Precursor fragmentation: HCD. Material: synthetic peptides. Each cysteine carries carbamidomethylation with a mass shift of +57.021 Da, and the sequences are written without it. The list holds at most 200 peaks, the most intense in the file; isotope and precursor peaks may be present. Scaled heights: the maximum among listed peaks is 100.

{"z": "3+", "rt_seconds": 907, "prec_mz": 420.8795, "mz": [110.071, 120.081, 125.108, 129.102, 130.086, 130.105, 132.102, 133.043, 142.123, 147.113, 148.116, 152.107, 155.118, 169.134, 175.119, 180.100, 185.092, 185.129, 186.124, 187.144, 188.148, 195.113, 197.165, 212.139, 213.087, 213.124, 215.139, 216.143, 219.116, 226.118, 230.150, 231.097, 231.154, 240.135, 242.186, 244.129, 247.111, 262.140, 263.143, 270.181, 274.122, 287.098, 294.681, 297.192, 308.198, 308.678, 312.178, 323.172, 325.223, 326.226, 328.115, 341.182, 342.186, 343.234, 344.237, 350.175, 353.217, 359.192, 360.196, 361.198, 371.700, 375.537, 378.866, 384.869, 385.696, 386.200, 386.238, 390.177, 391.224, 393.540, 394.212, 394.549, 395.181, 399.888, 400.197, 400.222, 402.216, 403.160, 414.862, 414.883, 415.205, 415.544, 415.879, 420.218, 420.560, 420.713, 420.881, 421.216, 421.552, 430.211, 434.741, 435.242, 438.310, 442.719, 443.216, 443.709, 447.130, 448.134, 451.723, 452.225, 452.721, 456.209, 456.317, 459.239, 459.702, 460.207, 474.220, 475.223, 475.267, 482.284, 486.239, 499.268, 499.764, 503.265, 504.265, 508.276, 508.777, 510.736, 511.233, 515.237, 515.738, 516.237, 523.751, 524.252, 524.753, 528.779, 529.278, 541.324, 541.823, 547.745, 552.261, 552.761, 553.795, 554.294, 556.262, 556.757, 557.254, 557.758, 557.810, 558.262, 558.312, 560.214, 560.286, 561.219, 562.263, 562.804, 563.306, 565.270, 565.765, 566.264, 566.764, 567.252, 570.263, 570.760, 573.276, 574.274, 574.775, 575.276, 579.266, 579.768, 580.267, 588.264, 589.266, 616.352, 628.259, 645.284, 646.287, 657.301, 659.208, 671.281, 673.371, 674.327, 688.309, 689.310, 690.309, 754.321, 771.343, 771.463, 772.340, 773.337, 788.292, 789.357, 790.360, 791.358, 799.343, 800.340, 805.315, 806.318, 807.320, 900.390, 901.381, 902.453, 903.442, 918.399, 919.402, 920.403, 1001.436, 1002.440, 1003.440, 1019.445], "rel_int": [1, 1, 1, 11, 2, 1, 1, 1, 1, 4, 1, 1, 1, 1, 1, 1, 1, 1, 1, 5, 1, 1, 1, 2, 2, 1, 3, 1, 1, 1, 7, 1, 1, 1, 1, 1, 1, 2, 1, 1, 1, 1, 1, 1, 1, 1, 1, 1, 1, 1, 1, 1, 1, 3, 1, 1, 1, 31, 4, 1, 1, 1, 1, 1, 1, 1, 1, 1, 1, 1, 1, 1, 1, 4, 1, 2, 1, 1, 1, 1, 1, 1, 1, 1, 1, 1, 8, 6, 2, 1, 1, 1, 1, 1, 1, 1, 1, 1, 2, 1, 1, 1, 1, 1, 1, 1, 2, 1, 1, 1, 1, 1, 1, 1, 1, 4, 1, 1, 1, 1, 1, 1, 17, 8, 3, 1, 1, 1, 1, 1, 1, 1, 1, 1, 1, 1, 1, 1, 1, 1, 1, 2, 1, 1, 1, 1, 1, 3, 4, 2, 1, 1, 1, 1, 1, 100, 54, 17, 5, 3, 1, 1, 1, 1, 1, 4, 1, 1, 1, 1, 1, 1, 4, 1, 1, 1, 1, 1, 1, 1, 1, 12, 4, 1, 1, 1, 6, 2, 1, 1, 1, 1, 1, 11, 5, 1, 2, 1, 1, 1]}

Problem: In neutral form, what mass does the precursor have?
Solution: Computed: 1259.617 Da. Method: (m/z − 1.00728) × 3.

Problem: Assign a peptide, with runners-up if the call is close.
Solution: ITKLCGNDPDK (0.99)

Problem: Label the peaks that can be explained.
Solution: 147.113 y1; 262.140 y2; 359.192 y3; 180.100 y3(2+); 474.220 y4; 588.264 y5; 645.284 y6; 805.315 y7; 403.160 y7(2+); 918.399 y8; 459.702 y8(2+); 523.751 y9(2+); 574.274 y10(2+); 215.139 b2; 343.234 b3; 456.317 b4; 616.352 b5; 308.678 b5(2+); 673.371 b6; 394.212 b7(2+); 451.723 b8(2+); 129.102 y1-H2O; 130.086 y1-NH3; 244.129 y2-H2O; 341.182 y3-H2O; 456.209 y4-H2O; 628.259 y6-NH3; 788.292 y7-NH3; 900.390 y8-H2O; 515.237 y9-NH3(2+); 565.270 y10-H2O(2+); 565.765 y10-NH3(2+); 325.223 b3-H2O; 438.310 b4-H2O; 385.696 b7-NH3(2+); 442.719 b8-H2O(2+); 187.144 a2; 415.205 precursor-NH3(3+); 420.881 precursor(3+); 185.092 DP-CO internal; 212.139 TK-H2O internal; 213.087 DP internal; 230.150 TK internal; 242.186 KL internal; 274.122 LC internal; 287.098 GND internal; 328.115 DPD internal; 402.216 KLC internal; 447.130 CGND internal; 459.239 KLCG internal; 503.265 TKLC internal; 133.043 imm. C(cam); 130.105 y1-H2O+i; 148.116 y1+i; 188.148 a2+i; 216.143 b2+i; 231.154 TK internal+i; 263.143 y2+i; 326.226 b3-H2O+i; 342.186 y3-H2O+i; 344.237 b3+i; 360.196 y3+i; 361.198 y3+2i; 386.200 b7-NH3(2+)+i; 421.216 precursor(3+)+i; 421.552 precursor(3+)+2i; 448.134 CGND internal+i; 452.225 b8(2+)+i; 460.207 y8(2+)+i; 475.223 y4+i; 504.265 TKLC internal+i; 515.738 y9-NH3(2+)+i; 516.237 y9-NH3(2+)+2i; 524.252 y9(2+)+i; 524.753 y9(2+)+2i; 566.264 y10-NH3(2+)+i; 566.764 y10-NH3(2+)+2i; 574.775 y10(2+)+i; 575.276 y10(2+)+2i; 589.266 y5+i; 646.287 y6+i; 806.318 y7+i; 807.320 y7+2i; 919.402 y8+i; 920.403 y8+2i

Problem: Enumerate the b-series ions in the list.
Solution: b2, b3, b4, b5, b6, b7 and b8.

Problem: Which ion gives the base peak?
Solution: You are looking at y10(2+) at m/z 574.274, which corresponds to the last 10 residues (TKLCGNDPDK), charge 2+.

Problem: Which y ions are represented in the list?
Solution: y1, y2, y3, y4, y5, y6, y7, y8, y9 and y10.